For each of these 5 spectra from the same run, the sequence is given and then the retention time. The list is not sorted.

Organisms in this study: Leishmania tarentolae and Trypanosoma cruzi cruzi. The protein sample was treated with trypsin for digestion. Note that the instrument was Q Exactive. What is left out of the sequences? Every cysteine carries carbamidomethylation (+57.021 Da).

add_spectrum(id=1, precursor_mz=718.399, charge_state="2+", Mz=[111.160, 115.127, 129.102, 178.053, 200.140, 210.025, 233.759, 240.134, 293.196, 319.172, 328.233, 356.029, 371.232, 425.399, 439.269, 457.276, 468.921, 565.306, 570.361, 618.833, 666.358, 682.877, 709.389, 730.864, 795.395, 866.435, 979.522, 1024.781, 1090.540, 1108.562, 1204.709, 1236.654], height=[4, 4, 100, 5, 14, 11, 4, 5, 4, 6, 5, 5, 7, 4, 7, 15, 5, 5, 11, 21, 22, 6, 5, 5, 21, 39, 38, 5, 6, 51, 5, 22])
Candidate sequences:
  AKKELAETFVSGR [0.99]
Assignments: y3 (319.17), y5 (565.31), y6 (666.36), y7 (795.40), y8 (866.44), y9 (979.52), y10 (1108.56), y11 (1236.65), y11^2 (618.83), y12^2 (682.88), b2 (200.14), b3 (328.23), b4 (457.28), b5 (570.36), y10-H2O (1090.54), b4-H2O (439.27), parent-H2O^2 (709.39)
RT (min): 59.6

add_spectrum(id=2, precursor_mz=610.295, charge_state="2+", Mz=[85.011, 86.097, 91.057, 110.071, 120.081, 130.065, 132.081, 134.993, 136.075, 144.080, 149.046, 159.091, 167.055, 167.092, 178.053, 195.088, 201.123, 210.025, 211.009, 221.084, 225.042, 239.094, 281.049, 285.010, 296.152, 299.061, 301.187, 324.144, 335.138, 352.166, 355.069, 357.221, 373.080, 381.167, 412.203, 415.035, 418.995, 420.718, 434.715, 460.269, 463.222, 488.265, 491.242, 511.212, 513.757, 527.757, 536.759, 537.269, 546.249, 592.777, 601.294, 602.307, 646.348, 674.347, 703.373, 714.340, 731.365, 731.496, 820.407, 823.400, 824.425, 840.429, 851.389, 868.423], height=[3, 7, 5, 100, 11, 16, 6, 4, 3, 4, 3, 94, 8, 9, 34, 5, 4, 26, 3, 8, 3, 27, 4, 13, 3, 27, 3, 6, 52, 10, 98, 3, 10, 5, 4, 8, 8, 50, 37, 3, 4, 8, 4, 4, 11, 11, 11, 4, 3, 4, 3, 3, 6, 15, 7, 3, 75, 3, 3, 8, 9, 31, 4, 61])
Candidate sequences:
  RSLMWGHWF [0.99]
Assignments: y2 (352.17), y4 (546.25), b3 (357.22), b4 (488.27), b5 (674.35), b6 (731.37), b7 (868.42), b7^2 (434.72), b8^2 (527.76), b6-NH3 (714.34), b7-NH3 (851.39), a4 (460.27), a5 (646.35), a6 (703.37), a7 (840.43), parent-H2O^2 (601.29), int(GH-CO) (167.09), int(GH) (195.09), int(SL) (201.12), int(HW-CO) (296.15), int(HW) (324.14), int(WGH) (381.17), imm(L/I) (86.10), imm(H) (110.07), imm(F) (120.08), imm(W) (159.09)
RT (min): 131.2

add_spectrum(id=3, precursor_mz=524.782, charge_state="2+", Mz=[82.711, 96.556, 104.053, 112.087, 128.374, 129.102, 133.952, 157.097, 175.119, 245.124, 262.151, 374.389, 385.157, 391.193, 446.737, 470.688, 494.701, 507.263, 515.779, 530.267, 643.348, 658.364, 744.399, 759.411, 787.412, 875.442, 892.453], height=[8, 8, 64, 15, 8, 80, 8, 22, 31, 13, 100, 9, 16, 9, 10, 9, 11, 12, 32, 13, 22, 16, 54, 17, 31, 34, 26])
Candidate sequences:
  GVMTIRESR [0.99]
Assignments: y1 (175.12), y2 (262.15), y3 (391.19), y7^2 (446.74), b2 (157.10), b6 (658.36), b7 (787.41), y2-NH3 (245.12), y4-NH3 (530.27), y5-NH3 (643.35), y6-NH3 (744.40), y7-NH3 (875.44), a2 (129.10), a7 (759.41), parent-H2O^2 (515.78), imm(M) (104.05), imm(R-NH3) (112.09)
RT (min): 42.9

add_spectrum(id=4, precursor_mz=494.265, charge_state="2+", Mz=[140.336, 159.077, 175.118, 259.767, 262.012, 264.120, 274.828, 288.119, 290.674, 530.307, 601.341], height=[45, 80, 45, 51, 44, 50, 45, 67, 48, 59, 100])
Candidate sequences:
  SAEVAVANAR [0.99]
Assignments: y1 (175.12), y5 (530.31), y6 (601.34), b2 (159.08), b3 (288.12)
RT (min): 35.9

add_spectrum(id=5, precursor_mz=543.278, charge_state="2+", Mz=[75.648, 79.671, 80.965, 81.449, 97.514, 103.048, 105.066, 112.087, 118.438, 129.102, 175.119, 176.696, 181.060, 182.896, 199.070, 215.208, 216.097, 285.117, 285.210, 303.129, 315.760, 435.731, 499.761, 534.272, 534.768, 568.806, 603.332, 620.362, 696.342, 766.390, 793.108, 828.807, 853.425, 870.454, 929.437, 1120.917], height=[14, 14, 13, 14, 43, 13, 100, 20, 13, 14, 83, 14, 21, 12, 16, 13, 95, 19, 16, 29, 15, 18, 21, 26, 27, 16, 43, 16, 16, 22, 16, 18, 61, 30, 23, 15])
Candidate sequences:
  SQSYAAFRR [0.98]
Assignments: y1 (175.12), y5 (620.36), y7 (870.45), y7^2 (435.73), y8^2 (499.76), b2 (216.10), b3 (303.13), y5-NH3 (603.33), y7-NH3 (853.43), b2-NH3 (199.07), b3-H2O (285.12), parent-H2O^2 (534.27), parent-NH3^2 (534.77), imm(R-NH3) (112.09)
RT (min): 45.7